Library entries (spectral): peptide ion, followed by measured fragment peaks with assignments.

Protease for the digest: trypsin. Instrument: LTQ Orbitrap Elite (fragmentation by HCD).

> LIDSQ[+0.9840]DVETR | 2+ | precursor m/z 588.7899
120.081	11	?
129.103	51	?
130.087	17	?
136.077	20	?
140.144	7	?
143.119	7	?
157.134	12	?
175.119	32	y1+
199.181	51	a2+
200.140	7	?
211.011	9	?
227.178	17	b2+
232.113	11	?
245.079	7	int(Q[+0.9840]D)
260.200	10	?
276.168	12	y2+
284.187	9	?
285.190	17	?
300.157	7	?
342.206	7	b3+
360.246	11	?
386.275	11	?
387.279	18	?
404.217	10	?
474.245	14	?
496.721	7	?
504.285	17	y4+
506.208	10	?
528.246	21	?
529.229	9	?
539.283	9	?
570.340	9	?
619.318	13	y5+
672.375	10	?
706.383	12	?
748.365	9	y6+
835.396	21	y7+
836.386	7	?
950.408	100	y8+
1063.498	15	y9+
Posterior probability: 98%